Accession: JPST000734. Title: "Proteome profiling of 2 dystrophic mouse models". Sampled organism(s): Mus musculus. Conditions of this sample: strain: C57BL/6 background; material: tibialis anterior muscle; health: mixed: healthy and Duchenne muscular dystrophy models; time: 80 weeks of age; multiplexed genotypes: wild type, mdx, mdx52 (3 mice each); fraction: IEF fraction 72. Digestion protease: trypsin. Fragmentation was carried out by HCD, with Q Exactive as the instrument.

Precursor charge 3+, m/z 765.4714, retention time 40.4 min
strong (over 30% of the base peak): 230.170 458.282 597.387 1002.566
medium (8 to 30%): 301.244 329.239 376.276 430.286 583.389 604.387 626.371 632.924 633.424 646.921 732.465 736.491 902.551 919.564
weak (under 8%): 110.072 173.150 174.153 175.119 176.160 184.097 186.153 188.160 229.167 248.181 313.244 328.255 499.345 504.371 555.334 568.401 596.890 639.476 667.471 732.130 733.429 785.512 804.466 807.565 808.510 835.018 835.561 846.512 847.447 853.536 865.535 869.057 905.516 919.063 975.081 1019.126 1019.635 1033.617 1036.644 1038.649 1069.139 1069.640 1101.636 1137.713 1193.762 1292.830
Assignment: [TMT6plex]-VEPAPLK[TMT6plex]VPTAEK[Succinyl]K[TMT6plex] (confidence 0.90)
Calculated monoisotopic mass: 2293.3866 Da
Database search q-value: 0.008
Protein: Titin (Ttn, A2ASS6)
Organism: Mus musculus
Observed mass: 2293.392 Da
Order not shown by the fragments: P5-K7
Assigned peaks: 376.276 y1; 604.387 y2; 733.429 y3; 804.466 y4; 905.516 y5; 1002.566 y6; 1101.636 y7; 835.018 y10^2; 919.063 y12^2; 329.239 b1; 458.282 b2; 555.334 b3; 626.371 b4; 1193.762 b7; 597.387 b7^2; 1292.830 b8; 646.921 b8^2; 975.081 y13-NH3^2; 301.244 a1; 430.286 a2; 568.401 int. PLK[TMT6plex]; 667.471 int. PLK[TMT6plex]V; 736.491 int. PAPLK[TMT6plex]; 835.561 int. PAPLK[TMT6plex]V; 230.170 whole tag; 919.564 y12^2 13C